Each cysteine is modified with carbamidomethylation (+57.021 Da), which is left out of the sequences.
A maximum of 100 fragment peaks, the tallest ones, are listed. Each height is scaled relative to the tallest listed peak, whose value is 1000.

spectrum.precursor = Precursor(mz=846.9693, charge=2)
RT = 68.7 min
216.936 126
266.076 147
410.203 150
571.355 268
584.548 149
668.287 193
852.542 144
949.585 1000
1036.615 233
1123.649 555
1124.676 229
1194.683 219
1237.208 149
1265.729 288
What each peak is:
571.355  y4
852.542  y7
949.585  y8
1036.615  y9
1123.649  y10
1194.683  y11
1265.729  y12
410.203  b5-H2O
Candidates:
#1 GSPSVAASSPPAIPK[Lactyl]VR	40%
Neutral mass: 1691.924 Da

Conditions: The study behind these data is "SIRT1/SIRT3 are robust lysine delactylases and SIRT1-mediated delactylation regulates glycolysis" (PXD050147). Sample organism: Homo sapiens. Peptides were generated by digestion with trypsin. How were the spectra acquired? On Q Exactive HF, using HCD.